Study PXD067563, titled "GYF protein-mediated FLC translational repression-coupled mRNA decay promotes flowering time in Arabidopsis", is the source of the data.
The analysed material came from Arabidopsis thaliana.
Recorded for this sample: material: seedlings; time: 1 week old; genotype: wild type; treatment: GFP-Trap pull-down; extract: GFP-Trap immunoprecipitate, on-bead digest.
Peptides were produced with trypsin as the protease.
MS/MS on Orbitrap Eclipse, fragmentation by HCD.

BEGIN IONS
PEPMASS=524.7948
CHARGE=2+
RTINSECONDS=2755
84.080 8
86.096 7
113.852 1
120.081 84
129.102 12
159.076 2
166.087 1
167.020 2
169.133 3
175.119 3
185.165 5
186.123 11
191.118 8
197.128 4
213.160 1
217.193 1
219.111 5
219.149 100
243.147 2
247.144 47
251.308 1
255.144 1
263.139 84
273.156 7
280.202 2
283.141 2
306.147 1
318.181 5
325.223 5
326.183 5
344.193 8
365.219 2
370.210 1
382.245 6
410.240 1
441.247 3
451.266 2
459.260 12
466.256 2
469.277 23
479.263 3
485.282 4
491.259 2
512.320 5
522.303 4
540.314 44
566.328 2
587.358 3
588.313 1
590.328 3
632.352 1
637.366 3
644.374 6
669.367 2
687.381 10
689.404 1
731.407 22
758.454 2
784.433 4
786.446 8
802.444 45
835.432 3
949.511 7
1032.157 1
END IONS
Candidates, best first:
#1 VFASGKPVPF (0.99)
Mods: none; Elemental formula: C52H77N11O12; Observed mass: 1047.575 Da; Cleavage: one end was not made by the enzyme
Labelled peaks: Imm-K-NH3 84.080; Imm-F 120.081; internal AS 159.076; y1 166.087; internal PV-CO 169.133; internal GK 186.123; internal FA-CO 191.118; internal PV 197.128; internal FA 219.111; a2 219.149; b2 247.144; internal SGK-H2O 255.144; y2 263.139; internal SGK 273.156; internal FAS 306.147; b3 318.181; internal KPV 325.223; b7 2+ 344.193; internal SGKP 370.210; internal GKPV 382.245; y4-H2O 441.247; y4 459.260; y9-H2O 2+ 466.256; y5 587.358; b6 590.328; y6 644.374; b7-H2O 669.367; b7 687.381; y7 731.407; a8 758.454; y8-H2O 784.433; b8 786.446; y8 802.444; y9 949.511